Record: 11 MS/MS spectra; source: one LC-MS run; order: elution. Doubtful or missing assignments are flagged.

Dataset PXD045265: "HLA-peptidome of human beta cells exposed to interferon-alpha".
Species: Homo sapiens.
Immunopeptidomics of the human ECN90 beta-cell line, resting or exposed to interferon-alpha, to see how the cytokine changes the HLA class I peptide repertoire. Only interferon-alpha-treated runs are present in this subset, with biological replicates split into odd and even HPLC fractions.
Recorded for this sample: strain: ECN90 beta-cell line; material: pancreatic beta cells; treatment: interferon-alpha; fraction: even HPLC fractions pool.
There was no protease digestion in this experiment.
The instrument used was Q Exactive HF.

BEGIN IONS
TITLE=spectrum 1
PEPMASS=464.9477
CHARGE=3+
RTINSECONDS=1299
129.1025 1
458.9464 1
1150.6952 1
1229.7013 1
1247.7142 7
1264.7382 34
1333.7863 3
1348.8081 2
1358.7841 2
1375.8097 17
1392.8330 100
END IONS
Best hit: RIHTVRVRGGNK - 0.60
Fragment ions: 129.1025 y1-H2O, 458.9464 prec-H2O+++, 1229.7013 b11-NH3, 1392.8330 prec

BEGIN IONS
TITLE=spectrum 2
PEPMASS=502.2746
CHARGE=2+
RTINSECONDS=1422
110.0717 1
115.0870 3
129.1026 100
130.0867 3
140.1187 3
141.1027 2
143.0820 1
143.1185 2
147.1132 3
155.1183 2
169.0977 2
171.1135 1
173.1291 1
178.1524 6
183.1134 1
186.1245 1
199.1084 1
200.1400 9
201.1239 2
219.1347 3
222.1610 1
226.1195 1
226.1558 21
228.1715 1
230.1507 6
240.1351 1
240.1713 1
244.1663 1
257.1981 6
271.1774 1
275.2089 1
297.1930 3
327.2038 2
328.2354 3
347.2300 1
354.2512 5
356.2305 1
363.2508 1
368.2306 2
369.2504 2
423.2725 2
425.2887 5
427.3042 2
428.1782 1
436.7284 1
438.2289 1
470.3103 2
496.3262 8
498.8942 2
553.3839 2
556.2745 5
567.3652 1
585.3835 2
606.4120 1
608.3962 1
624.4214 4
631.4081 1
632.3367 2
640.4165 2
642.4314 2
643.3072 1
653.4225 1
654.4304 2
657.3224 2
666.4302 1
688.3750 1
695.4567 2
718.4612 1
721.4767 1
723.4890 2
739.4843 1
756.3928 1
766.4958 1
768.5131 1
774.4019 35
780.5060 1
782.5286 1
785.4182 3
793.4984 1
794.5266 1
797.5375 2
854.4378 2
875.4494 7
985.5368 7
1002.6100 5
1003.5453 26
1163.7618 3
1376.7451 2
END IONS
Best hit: KTPENSKSL - 0.99
Chemical formula: C42H74N12O16
Order not shown by the fragments: E4-S6
Fragment ions: 201.1239 y2-H2O, 219.1347 y2, 230.1507 b2, 327.2038 b3, 347.2300 y3, 436.7284 b8++, 438.2289 y8++, 657.3224 b6, 756.3928 y7-H2O, 774.4019 y7, 785.4182 b7, 854.4378 b8-H2O, 875.4494 y8, 1003.5453 prec

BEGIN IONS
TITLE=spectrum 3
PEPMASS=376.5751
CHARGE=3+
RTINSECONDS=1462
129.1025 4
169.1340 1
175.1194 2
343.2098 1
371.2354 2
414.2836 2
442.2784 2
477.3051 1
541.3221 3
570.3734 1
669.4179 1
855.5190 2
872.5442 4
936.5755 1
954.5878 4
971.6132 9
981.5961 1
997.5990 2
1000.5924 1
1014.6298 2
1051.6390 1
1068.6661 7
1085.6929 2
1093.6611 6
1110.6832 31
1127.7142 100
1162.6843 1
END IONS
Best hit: RVSVKLRNR - 0.99
Chemical formula: C47H90N20O12
Order not shown by the fragments: L6-N8
Fragment ions: 175.1194 y1, 343.2098 b3, 414.2836 a4, 442.2784 b4, 477.3051 b8++, 541.3221 y4-NH3, 570.3734 b5, 669.4179 y5-NH3, 855.5190 y7-NH3, 872.5442 y7, 936.5755 b8-NH3, 954.5878 y8-NH3, 971.6132 y8, 1127.7142 prec

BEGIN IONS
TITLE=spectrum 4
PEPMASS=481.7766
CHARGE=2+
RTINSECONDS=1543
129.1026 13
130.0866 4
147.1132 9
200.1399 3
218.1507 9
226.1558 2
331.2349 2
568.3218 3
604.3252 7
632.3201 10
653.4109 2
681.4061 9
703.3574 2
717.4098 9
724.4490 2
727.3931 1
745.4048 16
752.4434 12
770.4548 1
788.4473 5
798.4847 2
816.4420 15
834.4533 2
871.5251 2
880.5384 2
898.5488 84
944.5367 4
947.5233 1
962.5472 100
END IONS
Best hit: GTM(ox)RGIIAK - 0.90
Chemical formula: C40H75N13O12S
Order not shown by the fragments: G1-I6
Fragment ions: 129.1026 y1-H2O, 130.0866 y1-NH3, 147.1132 y1, 200.1399 y2-H2O, 218.1507 y2, 331.2349 y3, 568.3218 b6-CH4SO, 604.3252 a6, 632.3201 b6, 681.4061 b7-CH4SO, 717.4098 a7, 727.3931 b7-H2O, 745.4048 b7, 752.4434 b8-CH4SO, 788.4473 a8, 816.4420 b8, 962.5472 prec

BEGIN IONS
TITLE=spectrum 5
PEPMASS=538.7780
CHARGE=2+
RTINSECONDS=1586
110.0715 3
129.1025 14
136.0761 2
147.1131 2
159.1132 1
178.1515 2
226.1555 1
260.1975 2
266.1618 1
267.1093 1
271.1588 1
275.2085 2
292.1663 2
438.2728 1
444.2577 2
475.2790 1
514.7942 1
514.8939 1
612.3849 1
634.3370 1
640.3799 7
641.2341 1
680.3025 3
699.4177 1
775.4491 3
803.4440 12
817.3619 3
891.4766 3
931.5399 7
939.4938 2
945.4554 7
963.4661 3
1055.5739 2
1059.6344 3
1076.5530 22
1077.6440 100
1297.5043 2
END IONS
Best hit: HENDAIHKI - 0.90
Chemical formula: C46H73N15O15
Order not shown by the fragments: N3-I6
Fragment ions: 110.0715 imm. H, 260.1975 y2, 267.1093 b2, 680.3025 b6, 817.3619 b7, 939.4938 y8, 945.4554 b8, 1076.5530 prec

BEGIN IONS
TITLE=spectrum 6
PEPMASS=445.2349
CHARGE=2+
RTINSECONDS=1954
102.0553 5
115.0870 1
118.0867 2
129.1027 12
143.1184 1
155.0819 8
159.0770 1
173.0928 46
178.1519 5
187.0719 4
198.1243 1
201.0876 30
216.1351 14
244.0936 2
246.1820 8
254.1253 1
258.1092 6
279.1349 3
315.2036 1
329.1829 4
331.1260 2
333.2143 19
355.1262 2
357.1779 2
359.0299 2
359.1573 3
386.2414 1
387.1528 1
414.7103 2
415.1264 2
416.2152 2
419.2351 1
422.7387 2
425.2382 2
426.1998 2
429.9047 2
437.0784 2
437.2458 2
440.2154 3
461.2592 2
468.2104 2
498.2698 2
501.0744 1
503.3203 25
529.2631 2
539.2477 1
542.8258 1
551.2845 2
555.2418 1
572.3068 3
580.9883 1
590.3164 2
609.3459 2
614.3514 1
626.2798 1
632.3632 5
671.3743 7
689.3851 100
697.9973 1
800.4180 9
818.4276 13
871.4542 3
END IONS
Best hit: AEGEGISKV - 0.99
Chemical formula: C37H64N10O15
Order not shown by the fragments: G5-I6
Fragment ions: 102.0553 imm. E, 118.0867 y1, 159.0770 int. EG-CO, 173.0928 a2, 187.0719 int. EG, 198.1243 int. SK-H2O, 201.0876 b2, 216.1351 int. SK, 244.0936 int. GEG, 246.1820 y2, 258.1092 b3, 315.2036 y3-H2O, 333.2143 y3, 357.1779 int. GEGI, 359.1573 a4, 386.2414 int. GISK, 387.1528 b4, 503.3203 y5, 539.2477 b6-H2O, 614.3514 y6-H2O, 626.2798 b7-H2O, 632.3632 y6, 671.3743 y7-H2O, 689.3851 y7, 800.4180 y8-H2O, 818.4276 y8

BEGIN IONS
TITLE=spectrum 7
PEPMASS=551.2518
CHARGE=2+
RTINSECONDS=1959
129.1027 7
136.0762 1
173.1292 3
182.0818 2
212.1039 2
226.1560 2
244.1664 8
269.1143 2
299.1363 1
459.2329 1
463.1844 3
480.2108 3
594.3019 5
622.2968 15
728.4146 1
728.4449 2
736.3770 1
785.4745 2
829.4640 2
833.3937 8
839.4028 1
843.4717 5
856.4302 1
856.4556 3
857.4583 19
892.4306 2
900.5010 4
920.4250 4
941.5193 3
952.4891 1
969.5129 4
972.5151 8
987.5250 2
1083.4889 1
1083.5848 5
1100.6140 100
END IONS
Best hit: SRQSYPNSY - 0.99
Chemical formula: C47H68N14O17
Order not shown by the fragments: S1-S4, P6-N7
Fragment ions: 136.0762 imm. Y, 182.0818 y1, 269.1143 y2, 459.2329 b4, 463.1844 y4-NH3, 480.2108 y4, 594.3019 a5, 622.2968 b5, 833.3937 b7, 892.4306 a8, 920.4250 b8

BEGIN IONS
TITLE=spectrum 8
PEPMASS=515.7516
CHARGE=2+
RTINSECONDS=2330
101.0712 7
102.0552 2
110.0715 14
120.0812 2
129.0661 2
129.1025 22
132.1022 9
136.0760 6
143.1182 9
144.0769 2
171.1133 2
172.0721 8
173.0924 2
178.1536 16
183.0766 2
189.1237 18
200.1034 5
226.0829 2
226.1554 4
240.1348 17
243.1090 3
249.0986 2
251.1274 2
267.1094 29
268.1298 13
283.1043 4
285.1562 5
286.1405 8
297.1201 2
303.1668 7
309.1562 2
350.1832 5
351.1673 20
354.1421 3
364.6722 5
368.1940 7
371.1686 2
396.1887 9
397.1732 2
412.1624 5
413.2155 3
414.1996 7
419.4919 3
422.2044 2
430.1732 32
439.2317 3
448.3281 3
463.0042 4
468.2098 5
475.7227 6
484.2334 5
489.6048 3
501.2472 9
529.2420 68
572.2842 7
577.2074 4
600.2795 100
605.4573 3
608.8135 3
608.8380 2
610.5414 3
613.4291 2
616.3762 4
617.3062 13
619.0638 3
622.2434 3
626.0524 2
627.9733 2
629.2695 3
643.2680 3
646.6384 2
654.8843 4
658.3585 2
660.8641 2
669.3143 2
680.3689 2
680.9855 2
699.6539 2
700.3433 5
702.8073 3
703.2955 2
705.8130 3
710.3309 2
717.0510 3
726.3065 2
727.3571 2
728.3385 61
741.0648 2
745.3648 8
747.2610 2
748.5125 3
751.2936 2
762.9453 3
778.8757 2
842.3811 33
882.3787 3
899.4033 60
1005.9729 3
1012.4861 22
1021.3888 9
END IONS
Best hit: HEYVAQNGI - 0.99
Chemical formula: C45H67N13O15
Order not shown by the fragments: H1-E2
Fragment ions: 101.0712 imm. Q, 102.0552 imm. E, 110.0715 imm. H, 132.1022 y1, 136.0760 imm. Y, 144.0769 int. NG-CO, 171.1133 y2-H2O, 172.0721 int. NG, 189.1237 y2, 200.1034 int. AQ, 243.1090 int. QN, 249.0986 b2-H2O, 267.1094 b2, 285.1562 y3-H2O, 286.1405 y3-NH3, 303.1668 y3, 364.6722 b6++, 371.1686 int. AQNG, 412.1624 b3-H2O, 413.2155 y4-H2O, 414.1996 y4-NH3, 430.1732 b3, 501.2472 a4, 529.2420 b4, 572.2842 a5, 600.2795 b5, 700.3433 a6, 710.3309 b6-H2O, 728.3385 b6, 842.3811 b7, 882.3787 b8-NH3, 899.4033 b8

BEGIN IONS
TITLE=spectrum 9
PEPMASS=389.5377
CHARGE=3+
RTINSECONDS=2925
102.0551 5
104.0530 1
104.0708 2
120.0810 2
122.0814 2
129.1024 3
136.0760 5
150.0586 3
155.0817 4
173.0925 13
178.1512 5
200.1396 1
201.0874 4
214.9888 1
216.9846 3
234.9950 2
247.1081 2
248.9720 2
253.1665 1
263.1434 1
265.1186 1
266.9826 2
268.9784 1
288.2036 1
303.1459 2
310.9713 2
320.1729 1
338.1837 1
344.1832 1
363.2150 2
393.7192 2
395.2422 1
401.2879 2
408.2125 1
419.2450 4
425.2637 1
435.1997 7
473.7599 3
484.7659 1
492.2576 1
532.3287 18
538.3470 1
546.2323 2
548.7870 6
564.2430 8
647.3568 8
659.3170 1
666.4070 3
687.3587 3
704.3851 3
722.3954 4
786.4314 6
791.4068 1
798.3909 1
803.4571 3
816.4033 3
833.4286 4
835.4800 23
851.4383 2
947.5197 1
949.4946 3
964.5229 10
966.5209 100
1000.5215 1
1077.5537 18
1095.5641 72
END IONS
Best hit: AEYRDIRLM - 0.99
Chemical formula: C50H83N15O15S
Order not shown by the fragments: none
Fragment ions: 102.0551 imm. E, 104.0530 imm. M, 136.0760 imm. Y, 150.0586 y1, 173.0925 a2, 201.0874 b2, 263.1434 y2, 320.1729 int. YR, 393.7192 y6-NH3++, 419.2450 y3, 435.1997 int. YRD, 532.3287 y4, 564.2430 int. EYRD, 647.3568 y5, 786.4314 y6-NH3, 803.4571 y6, 949.4946 y7-NH3, 966.5209 y7, 1000.5215 b8-NH3, 1077.5537 y8-H2O, 1095.5641 y8

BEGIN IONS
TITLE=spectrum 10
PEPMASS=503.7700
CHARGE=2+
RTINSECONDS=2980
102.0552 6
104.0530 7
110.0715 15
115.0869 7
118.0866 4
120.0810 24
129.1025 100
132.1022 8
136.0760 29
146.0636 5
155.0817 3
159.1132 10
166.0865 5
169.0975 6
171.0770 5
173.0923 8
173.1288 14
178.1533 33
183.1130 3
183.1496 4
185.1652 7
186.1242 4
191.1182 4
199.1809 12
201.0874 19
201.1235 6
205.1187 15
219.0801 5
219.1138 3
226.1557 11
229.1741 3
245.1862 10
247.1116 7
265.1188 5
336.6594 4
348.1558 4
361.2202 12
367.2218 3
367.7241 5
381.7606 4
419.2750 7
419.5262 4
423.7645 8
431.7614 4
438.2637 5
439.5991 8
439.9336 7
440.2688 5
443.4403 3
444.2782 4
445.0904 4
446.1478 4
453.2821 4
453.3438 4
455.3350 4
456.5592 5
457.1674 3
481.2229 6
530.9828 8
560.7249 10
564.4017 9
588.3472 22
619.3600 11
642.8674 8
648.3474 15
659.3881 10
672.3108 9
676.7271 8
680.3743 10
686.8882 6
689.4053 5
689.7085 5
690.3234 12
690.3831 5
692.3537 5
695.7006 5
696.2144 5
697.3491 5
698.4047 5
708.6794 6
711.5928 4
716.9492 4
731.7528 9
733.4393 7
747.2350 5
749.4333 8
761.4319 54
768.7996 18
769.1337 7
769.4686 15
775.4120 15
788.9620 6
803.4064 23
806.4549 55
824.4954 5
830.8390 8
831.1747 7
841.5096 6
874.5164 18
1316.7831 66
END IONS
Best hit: AEFANISRV - 0.90
Chemical formula: C44H71N13O14
Order not shown by the fragments: A1-E2, N5-I6, S7-R8
Fragment ions: 102.0552 imm. E, 118.0866 y1, 120.0810 imm. F, 173.0923 a2, 201.0874 b2, 348.1558 b3, 361.2202 y3, 588.3472 y5, 659.3881 y6, 806.4549 y7

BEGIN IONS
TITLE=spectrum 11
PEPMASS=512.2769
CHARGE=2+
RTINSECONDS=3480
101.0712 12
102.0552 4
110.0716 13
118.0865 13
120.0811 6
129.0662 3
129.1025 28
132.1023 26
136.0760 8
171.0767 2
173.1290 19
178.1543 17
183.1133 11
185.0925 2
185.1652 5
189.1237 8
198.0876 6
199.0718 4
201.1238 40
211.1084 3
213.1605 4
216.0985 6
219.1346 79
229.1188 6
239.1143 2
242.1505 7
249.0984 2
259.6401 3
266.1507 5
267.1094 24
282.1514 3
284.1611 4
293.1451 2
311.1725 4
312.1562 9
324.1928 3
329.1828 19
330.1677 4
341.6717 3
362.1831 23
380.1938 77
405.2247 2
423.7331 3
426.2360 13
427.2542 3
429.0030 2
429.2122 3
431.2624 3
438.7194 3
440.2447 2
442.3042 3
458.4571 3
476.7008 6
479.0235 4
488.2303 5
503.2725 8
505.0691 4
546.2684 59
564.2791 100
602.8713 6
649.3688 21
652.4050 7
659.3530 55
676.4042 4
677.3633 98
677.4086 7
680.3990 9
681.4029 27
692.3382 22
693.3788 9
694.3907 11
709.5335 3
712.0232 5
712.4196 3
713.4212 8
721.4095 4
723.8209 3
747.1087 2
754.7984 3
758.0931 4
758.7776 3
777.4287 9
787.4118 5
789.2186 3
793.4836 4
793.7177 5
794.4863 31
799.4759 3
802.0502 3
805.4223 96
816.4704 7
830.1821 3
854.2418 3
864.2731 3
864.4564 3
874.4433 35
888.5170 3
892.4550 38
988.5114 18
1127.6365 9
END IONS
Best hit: HEIPSLQSI - 0.90
Chemical formula: C45H74N12O15
Order not shown by the fragments: H1-E2, P4-S5
Fragment ions: 101.0712 imm. Q, 102.0552 imm. E, 110.0716 imm. H, 132.1023 y1, 185.0925 int. PS, 198.0876 int. QS-H2O, 201.1238 y2-H2O, 216.0985 int. QS, 219.1346 y2, 239.1143 a2, 242.1505 int. LQ, 249.0984 b2-H2O, 267.1094 b2, 329.1828 y3-H2O, 330.1677 y3-NH3, 362.1831 b3-H2O, 380.1938 b3, 426.2360 int. PSLQ, 503.2725 prec-H2O++, 546.2684 b5-H2O, 564.2791 b5, 649.3688 a6, 659.3530 b6-H2O, 677.3633 b6, 777.4287 a7, 787.4118 b7-H2O, 805.4223 b7, 864.4564 a8, 874.4433 b8-H2O, 892.4550 b8